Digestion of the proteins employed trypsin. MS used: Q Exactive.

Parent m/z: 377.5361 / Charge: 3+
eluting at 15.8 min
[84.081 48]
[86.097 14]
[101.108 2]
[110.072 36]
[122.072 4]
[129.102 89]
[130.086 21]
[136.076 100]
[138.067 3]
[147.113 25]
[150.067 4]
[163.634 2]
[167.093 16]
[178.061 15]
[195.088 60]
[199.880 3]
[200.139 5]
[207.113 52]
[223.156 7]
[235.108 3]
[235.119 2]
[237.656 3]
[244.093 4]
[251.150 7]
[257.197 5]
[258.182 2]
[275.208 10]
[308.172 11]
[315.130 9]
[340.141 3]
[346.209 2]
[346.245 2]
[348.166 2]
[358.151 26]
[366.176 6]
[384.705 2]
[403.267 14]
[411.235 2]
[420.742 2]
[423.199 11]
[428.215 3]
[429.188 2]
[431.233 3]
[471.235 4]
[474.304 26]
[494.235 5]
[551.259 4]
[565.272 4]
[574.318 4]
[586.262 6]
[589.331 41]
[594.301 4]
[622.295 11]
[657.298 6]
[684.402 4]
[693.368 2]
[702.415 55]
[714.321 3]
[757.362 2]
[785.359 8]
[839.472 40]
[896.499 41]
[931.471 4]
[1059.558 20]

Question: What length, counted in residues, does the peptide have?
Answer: It has 11 residues.

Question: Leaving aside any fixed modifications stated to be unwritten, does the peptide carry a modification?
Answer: None.

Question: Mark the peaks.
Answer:
m/z 147.11: y1
m/z 275.21: y2
m/z 346.25: y3
m/z 403.27: y4
m/z 474.30: y5
m/z 237.66: y5(2+)
m/z 589.33: y6
m/z 702.42: y7
m/z 839.47: y8
m/z 896.50: y9
m/z 1059.56: y10
m/z 235.11: b2
m/z 429.19: b4
m/z 657.30: b6
m/z 785.36: b8
m/z 129.10: y1-18
m/z 130.09: y1-17
m/z 257.20: y2-18
m/z 258.18: y2-17
m/z 684.40: y7-18
m/z 411.24: y8-18(2+)
m/z 207.11: a2
m/z 757.36: a8
m/z 167.09: int(GH-28)
m/z 195.09: int(GH)
m/z 200.14: int(AK)
m/z 223.16: int(HI-28)
m/z 244.09: int(DAG)
m/z 251.15: int(HI)
m/z 308.17: int(GHI)
m/z 315.13: int(DAGA)
m/z 358.15: int(YGH)
m/z 366.18: int(HID)
m/z 423.20: int(GHID)
m/z 471.24: int(YGHI)
m/z 84.08: K-17 immonium
m/z 86.10: L/I immonium
m/z 101.11: K immonium
m/z 110.07: H immonium
m/z 136.08: Y immonium

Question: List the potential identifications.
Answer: AYGHIDAGAKK
Match confidence: 0.99

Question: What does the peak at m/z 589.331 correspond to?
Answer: Peak at m/z 589.331, assigned y6: the last 6 residues (DAGAKK), charge 1+.